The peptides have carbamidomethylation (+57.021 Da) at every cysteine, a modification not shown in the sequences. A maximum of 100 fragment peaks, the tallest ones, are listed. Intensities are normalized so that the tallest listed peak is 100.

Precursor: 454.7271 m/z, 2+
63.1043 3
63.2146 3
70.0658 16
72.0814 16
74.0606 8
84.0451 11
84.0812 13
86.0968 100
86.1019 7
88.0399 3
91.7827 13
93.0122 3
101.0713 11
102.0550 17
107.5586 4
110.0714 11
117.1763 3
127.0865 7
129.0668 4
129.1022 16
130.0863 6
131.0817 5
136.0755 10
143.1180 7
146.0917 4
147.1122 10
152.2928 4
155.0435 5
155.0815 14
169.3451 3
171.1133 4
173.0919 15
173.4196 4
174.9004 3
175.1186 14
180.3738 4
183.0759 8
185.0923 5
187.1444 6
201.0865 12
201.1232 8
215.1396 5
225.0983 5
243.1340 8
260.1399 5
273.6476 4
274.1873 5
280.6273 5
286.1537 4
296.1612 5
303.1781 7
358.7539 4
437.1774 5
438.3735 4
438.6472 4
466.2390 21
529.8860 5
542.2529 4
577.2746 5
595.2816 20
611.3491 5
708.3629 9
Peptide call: EALEYQR
P(correct): 99%
Other contenders: none close
Elemental formula: C39H61N11O14; Calculated monoisotopic mass: 907.4399 Da; Backbone bonds with an ion: 5 of 6; Taxon: Mus musculus; Stretches of unproven order: E1-A2
Ion assignments: 84.0451 E-18 immonium, 86.0968 L/I immonium, 101.0713 Q immonium, 102.0550 a1, 136.0755 Y immonium, 173.0919 a2, 175.1186 y1, 183.0759 b2-18, 201.0865 b2, 215.1396 int(LE-28), 243.1340 int(LE), 286.1537 y2-17, 296.1612 b3-18, 303.1781 y2, 466.2390 y3, 577.2746 y4-18, 595.2816 y4, 708.3629 y5

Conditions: Sample source (organism): Mus musculus. Conditions of this sample: material: retina; genotype: Pde6b rd10 homozygous; health: retinitis pigmentosa model; time: postnatal day 38; setting: dark rearing to postnatal day 28, then cyclic light rearing for 9 days; sex: male. Proteolysis: trypsin. The instrument was Q Exactive, and the fragmentation method was HCD.